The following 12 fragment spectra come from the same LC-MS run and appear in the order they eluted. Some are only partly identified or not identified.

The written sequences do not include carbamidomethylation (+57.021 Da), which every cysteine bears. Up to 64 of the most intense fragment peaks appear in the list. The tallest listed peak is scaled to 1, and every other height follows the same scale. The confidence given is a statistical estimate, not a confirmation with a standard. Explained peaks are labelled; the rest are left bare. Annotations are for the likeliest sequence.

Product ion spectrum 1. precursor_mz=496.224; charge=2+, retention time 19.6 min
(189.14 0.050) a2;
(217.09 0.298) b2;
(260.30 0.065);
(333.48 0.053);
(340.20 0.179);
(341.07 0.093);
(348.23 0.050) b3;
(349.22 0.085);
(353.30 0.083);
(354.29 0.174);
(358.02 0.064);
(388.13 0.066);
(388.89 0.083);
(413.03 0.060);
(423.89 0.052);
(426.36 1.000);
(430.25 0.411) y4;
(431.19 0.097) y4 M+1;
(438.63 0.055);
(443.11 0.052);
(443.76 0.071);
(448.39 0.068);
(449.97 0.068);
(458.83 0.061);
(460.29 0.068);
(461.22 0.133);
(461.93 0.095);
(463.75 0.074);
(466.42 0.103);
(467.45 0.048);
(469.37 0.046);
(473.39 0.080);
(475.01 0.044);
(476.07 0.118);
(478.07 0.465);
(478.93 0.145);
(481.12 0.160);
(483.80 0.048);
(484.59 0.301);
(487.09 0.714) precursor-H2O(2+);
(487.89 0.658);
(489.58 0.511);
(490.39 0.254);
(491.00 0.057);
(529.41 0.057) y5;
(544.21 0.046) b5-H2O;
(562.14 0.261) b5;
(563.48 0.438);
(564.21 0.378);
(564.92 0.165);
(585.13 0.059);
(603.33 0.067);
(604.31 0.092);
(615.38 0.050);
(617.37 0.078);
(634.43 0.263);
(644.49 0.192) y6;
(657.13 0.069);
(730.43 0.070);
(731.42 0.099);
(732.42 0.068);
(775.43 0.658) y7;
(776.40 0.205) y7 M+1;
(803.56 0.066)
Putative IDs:
  SEMDVPN[Deamidated]AK: 0.90
Chemical formula: C40H66N10O17S; Matched intensity: 28%

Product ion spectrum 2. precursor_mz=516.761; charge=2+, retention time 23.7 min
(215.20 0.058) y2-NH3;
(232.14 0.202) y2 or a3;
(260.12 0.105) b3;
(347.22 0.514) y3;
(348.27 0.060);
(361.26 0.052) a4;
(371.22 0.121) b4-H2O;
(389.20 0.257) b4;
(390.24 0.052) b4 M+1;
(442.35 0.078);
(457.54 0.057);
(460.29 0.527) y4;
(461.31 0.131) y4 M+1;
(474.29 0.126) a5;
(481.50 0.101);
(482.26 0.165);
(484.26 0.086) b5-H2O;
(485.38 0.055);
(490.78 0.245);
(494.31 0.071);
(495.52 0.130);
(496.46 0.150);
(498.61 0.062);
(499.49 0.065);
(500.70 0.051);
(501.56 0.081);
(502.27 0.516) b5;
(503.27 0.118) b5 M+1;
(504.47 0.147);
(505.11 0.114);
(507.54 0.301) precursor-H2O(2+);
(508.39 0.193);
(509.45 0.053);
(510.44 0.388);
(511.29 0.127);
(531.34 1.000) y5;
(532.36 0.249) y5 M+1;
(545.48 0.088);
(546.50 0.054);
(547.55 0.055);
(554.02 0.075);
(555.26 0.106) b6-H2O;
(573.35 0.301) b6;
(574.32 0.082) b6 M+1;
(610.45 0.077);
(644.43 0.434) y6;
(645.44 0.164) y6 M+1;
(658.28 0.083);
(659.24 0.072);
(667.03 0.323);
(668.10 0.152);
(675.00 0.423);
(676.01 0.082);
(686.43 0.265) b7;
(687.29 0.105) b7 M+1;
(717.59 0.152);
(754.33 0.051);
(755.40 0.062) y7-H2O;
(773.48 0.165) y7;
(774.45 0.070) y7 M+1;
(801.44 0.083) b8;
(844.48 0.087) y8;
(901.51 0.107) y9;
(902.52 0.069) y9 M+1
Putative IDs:
  MGAEIAIN[Deamidated]GR: 0.99
Chemical formula: C42H73N13O15S; Matched intensity: 61%

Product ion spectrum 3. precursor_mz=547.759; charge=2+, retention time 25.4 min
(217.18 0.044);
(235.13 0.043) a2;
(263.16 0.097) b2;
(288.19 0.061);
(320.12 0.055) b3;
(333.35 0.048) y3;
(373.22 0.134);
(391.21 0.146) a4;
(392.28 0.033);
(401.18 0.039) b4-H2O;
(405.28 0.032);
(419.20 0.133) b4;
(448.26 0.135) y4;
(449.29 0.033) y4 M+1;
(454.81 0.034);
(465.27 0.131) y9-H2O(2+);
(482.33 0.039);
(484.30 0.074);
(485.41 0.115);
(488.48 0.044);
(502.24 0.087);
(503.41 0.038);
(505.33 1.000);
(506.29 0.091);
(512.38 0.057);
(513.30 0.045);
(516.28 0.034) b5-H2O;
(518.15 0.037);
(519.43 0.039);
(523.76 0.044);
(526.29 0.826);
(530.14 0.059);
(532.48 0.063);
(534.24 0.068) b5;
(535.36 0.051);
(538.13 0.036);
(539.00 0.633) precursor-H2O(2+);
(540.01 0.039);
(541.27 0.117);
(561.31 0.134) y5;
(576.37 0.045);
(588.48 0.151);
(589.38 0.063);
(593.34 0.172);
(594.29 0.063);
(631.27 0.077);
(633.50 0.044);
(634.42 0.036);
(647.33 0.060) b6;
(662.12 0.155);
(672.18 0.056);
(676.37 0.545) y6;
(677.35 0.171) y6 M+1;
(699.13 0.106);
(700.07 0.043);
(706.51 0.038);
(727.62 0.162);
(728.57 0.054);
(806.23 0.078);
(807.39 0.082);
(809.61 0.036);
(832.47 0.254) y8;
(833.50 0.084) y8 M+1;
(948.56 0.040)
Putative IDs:
  FN[Deamidated]GVDLDSAR: 0.98
Chemical formula: C46H71N13O18; Matched intensity: 38%

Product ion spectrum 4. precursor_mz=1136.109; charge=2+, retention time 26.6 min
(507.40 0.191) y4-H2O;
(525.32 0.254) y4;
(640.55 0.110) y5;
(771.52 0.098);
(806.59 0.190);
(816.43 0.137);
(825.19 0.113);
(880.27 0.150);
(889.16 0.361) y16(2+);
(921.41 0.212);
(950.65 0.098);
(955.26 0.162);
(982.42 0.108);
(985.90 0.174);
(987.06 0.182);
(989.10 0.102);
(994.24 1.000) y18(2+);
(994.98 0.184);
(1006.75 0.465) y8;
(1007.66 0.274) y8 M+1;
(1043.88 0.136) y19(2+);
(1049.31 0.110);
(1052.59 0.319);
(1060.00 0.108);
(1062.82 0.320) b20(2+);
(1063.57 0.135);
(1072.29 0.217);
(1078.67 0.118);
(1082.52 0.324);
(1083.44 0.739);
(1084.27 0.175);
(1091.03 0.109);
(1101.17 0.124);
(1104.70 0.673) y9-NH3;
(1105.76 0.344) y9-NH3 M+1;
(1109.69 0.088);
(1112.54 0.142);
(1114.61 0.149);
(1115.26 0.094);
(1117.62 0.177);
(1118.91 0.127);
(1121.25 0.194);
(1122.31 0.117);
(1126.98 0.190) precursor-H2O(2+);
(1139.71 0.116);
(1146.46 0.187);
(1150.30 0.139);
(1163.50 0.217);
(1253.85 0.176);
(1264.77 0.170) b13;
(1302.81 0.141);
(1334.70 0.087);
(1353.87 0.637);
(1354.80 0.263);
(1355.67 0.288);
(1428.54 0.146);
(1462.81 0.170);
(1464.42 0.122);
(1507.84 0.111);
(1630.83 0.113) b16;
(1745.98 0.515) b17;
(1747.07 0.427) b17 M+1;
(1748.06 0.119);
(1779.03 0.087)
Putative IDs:
  AIVPLPGGCNIGDRPIDQHIK at M+1: 0.80
  anything else: 0.20

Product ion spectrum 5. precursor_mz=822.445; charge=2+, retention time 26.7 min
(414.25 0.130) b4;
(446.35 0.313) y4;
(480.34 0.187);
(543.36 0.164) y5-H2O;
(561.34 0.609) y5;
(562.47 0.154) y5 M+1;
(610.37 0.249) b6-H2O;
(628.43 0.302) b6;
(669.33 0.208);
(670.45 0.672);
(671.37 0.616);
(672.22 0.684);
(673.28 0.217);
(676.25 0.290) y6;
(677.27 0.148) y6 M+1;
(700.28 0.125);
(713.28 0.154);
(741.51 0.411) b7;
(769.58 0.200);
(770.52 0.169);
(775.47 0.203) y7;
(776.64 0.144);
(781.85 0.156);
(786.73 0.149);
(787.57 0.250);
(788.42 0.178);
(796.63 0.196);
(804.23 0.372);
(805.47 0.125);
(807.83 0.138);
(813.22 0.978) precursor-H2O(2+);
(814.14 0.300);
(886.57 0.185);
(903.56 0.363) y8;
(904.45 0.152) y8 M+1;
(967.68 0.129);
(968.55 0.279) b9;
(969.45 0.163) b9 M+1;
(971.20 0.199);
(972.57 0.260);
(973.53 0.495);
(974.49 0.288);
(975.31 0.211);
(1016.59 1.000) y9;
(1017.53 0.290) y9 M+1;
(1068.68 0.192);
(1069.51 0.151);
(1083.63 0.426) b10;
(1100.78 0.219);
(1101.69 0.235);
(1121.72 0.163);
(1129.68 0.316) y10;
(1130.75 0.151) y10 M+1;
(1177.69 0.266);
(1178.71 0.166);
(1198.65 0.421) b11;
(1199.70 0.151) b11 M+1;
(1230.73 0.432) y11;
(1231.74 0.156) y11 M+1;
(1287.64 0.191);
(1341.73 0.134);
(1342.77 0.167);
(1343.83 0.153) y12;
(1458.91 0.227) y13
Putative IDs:
  GKDITIIQVDN[Deamidated]GELK: 0.99
Chemical formula: C71H122N18O26; Matched intensity: 49%

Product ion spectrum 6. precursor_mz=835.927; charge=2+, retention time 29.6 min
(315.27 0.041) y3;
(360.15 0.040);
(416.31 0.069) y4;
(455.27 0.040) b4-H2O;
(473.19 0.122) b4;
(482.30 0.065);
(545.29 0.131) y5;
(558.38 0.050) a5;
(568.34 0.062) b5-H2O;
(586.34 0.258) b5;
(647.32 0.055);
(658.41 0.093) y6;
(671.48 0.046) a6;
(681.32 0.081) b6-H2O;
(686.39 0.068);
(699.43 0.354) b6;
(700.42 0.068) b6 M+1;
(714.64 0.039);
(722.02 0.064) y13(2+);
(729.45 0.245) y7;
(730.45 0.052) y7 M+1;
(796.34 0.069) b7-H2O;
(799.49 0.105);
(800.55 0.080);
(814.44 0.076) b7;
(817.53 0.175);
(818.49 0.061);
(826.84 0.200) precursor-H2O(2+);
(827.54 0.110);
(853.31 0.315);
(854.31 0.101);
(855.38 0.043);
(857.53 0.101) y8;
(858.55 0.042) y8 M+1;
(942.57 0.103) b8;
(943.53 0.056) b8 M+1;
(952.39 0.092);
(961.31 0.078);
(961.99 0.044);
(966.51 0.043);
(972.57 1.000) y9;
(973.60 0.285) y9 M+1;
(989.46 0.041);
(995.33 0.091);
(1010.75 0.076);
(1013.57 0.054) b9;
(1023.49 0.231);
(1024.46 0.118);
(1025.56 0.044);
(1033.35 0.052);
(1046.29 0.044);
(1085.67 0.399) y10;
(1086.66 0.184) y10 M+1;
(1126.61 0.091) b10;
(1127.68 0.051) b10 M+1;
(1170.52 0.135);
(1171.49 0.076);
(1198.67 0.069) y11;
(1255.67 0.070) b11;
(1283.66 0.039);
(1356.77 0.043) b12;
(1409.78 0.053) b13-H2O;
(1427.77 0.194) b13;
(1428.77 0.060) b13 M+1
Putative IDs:
  IDEDLLN[Deamidated]QALETAPK: 0.95
  IDEDLLNQ[Deamidated]ALETAPK: 0.05
The peaks do not settle the modification site.
Chemical formula: C72H119N17O28; Matched intensity: 67%

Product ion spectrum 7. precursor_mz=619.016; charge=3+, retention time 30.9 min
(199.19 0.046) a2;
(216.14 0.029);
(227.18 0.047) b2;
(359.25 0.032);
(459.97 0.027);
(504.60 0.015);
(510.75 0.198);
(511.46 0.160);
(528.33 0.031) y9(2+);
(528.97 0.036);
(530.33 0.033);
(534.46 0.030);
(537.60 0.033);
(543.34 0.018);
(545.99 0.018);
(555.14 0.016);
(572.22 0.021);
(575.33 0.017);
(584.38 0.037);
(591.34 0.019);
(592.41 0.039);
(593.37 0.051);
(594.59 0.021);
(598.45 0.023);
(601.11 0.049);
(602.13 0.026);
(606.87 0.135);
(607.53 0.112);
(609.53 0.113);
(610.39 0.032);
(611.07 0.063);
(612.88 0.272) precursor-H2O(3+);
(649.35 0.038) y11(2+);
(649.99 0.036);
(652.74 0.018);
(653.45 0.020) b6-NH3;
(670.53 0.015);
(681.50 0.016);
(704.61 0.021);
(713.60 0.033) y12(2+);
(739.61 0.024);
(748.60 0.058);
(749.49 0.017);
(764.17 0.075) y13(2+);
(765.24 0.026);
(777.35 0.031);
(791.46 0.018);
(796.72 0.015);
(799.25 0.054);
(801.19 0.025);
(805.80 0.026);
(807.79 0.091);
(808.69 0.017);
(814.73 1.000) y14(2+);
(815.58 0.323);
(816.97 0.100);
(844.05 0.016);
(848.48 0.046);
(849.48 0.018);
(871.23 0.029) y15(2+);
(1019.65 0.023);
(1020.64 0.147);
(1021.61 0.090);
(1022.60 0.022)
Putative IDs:
  IITTQIEHPSVLEVFK at M+1: 0.99
Chemical formula: C86H140N20O25; Matched intensity: 37%

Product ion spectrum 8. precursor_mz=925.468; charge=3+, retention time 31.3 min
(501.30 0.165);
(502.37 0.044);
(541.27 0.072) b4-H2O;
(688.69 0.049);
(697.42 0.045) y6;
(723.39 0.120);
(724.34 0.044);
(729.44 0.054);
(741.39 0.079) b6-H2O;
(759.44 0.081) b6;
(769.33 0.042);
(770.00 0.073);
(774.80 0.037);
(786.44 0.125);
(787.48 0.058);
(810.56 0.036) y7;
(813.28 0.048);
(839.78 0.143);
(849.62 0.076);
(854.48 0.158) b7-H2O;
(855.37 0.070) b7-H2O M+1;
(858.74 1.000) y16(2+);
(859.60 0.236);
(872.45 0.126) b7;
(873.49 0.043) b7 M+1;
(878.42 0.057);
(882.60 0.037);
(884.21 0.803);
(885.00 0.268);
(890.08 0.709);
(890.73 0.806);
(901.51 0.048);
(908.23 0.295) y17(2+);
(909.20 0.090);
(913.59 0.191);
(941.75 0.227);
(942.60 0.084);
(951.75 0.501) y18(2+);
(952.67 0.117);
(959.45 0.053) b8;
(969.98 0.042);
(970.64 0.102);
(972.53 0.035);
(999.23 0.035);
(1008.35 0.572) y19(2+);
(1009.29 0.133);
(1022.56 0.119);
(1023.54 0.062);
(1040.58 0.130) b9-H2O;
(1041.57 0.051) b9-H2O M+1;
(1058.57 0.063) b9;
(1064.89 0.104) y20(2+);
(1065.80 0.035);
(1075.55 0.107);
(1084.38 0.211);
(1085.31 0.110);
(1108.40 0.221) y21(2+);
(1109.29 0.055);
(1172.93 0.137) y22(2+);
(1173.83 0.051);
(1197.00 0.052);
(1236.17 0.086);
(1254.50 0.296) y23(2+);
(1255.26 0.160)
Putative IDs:
  EHYESILSVPAGDDIISHIHTVANR at M+1: 0.95
  EHYESILSVPAGDDIISHIHTVAN[Deamidated]R: 0.05
Either deamidation, or the instrument picked a heavier isotope.
Chemical formula: C121H189N35O40; Matched intensity: 40%

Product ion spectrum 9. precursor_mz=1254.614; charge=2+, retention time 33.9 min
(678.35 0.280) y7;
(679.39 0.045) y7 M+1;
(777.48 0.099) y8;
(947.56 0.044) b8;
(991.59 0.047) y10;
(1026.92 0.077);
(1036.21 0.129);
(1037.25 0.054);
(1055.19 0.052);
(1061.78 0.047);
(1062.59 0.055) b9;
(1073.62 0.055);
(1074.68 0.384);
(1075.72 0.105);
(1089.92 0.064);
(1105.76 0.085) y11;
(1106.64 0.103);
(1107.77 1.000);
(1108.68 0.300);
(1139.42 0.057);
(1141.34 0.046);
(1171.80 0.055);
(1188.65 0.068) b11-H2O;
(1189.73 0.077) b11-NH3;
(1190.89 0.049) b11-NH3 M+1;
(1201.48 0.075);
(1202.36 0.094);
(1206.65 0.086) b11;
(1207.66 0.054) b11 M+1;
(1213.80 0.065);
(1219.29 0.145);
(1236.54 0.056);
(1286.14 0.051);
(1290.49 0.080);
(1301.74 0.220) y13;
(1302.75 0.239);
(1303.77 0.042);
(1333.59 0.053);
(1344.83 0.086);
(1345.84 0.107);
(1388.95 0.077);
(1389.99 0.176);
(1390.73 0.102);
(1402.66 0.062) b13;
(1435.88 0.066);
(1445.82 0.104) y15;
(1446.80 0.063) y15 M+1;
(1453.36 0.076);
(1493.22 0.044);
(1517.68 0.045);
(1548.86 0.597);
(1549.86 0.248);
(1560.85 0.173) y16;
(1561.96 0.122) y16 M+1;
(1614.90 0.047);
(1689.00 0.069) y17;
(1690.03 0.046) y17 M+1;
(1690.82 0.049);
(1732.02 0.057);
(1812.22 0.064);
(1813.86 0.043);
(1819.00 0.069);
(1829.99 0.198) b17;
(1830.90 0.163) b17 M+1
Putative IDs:
  NIIDSFEQN[Deamidated]GSPVNTIVGCGGVTK at M+1: 0.80
  anything else: 0.20

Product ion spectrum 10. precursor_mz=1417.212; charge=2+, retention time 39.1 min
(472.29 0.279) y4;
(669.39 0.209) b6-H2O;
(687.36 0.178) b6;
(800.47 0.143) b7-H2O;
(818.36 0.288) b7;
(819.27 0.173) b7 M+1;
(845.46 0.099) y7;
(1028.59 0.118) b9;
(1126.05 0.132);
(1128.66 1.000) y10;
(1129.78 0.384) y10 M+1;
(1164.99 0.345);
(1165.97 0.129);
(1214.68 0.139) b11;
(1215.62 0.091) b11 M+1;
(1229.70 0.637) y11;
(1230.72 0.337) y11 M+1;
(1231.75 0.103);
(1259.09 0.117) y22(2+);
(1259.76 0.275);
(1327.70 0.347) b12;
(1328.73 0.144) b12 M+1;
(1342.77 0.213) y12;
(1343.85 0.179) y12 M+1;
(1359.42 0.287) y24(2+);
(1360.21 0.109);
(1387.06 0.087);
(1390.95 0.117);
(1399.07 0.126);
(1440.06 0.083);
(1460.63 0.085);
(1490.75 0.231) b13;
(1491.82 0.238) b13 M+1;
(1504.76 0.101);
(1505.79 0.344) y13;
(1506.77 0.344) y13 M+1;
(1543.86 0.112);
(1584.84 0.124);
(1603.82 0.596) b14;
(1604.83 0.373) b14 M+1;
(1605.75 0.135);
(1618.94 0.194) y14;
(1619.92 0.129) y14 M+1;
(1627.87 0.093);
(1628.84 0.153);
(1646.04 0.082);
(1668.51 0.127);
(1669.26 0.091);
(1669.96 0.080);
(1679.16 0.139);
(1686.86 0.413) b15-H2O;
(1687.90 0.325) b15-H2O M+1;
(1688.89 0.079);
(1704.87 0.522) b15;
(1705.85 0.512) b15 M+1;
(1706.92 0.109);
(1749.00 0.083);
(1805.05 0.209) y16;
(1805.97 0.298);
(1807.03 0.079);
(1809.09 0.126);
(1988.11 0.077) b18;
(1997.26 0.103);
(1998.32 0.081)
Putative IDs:
  DSIHSFMPIGEIYLTPSVEMIPEVK at M+1: 0.99
Chemical formula: C129H202N28O39S2; Matched intensity: 72%

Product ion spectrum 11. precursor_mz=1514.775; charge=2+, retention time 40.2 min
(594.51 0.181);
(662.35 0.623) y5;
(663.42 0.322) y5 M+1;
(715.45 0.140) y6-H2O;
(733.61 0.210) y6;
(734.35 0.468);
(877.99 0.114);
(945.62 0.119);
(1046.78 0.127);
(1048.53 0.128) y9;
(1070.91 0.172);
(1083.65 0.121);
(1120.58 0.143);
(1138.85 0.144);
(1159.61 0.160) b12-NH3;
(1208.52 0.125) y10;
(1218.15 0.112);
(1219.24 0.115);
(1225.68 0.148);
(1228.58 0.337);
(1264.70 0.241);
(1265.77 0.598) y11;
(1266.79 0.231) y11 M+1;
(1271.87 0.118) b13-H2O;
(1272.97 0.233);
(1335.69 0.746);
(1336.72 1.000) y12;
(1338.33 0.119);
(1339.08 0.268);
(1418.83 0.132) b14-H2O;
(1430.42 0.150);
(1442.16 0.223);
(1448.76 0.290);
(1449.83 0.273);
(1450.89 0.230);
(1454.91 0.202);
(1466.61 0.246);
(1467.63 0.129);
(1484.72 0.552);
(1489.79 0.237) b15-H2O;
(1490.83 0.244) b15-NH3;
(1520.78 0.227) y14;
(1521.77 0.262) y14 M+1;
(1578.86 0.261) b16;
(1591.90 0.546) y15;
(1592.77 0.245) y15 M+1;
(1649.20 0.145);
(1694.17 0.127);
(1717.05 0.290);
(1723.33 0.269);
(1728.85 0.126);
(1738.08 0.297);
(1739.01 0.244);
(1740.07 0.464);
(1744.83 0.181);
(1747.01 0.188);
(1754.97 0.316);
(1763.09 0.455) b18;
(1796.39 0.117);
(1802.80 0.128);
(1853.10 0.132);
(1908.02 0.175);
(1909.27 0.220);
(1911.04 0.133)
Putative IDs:
  ILGTAVYSADQGIFAALAGCN[Deamidated]SIAPYINR at M+1: 0.55
  ILGTAVYSADQGIFAALAGCNSIAPYIN[Deamidated]R at M+1: 0.35

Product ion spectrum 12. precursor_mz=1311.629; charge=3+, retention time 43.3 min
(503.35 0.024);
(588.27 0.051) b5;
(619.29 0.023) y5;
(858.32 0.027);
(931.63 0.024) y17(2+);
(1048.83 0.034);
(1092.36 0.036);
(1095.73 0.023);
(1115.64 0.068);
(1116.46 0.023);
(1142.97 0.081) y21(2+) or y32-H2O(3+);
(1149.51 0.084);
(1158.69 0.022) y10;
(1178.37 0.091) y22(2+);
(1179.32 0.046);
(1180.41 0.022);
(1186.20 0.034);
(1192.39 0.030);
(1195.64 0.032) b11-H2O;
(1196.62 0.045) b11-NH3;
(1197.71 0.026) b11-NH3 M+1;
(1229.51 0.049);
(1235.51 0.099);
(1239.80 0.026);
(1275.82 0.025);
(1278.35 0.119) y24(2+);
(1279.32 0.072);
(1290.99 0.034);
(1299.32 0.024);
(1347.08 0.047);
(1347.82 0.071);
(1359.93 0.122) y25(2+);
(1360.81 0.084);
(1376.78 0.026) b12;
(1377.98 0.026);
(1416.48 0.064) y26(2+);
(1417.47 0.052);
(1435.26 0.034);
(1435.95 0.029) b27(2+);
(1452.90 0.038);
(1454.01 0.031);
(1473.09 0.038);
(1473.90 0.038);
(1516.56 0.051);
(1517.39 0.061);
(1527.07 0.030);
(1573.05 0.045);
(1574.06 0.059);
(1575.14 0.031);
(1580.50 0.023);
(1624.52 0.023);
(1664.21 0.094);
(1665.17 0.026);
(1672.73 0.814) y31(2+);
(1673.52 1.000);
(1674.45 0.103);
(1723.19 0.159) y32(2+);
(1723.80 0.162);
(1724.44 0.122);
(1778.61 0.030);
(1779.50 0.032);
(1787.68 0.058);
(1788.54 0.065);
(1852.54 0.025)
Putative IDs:
  DLEETPTNSLLYSIATSSFFGAGHFSPTVELPMTDR at M+2: 0.60
  DLEETPTN[Deamidated]SLLYSIATSSFFGAGHFSPTVELPMTDR at M+1: 0.40
Either deamidation, or the instrument picked a heavier isotope.

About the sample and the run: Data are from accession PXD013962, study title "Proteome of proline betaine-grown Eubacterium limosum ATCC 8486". The sample originates from Eubacterium limosum. The sample: strain: ATCC 8486; material: cells; medium: defined medium with 50 mM proline betaine; treatment: growth substrate proline betaine. The protein sample was treated with trypsin for digestion. The mass spectrometer used for acquisition was Orbitrap Fusion. Low-resolution MS/MS; allow 0.5 m/z on fragment masses.